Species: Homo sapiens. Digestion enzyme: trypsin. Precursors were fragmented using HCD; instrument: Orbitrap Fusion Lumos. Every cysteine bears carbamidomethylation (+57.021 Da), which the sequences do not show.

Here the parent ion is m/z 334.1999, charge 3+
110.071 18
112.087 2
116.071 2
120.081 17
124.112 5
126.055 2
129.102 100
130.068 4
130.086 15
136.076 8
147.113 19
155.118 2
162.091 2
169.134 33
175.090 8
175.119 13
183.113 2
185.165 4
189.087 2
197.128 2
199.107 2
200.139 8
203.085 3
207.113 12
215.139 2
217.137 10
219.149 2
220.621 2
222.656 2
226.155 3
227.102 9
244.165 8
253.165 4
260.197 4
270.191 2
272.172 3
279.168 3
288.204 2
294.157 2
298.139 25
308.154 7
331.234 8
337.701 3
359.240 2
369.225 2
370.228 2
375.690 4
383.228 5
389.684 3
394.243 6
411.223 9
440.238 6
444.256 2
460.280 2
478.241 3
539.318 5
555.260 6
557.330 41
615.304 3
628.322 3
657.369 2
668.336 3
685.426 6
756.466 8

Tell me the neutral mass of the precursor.
999.578 Da, the result of (m/z minus 1.00728) times 3.

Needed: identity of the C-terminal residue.
Residue: lysine (K).

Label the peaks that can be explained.
129.102 is y1-18, 130.086 is y1-17, 147.113 is y1, 217.137 is a2, 260.197 is y2, 279.168 is y5^2, 298.139 is PEA internal, 331.234 is y3, 411.223 is PEAL internal, 460.280 is y4, 539.318 is y5-18, 557.330 is y5, 685.426 is y6, 756.466 is y7

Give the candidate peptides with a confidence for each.
1. LMAKPEALK - secure, 99%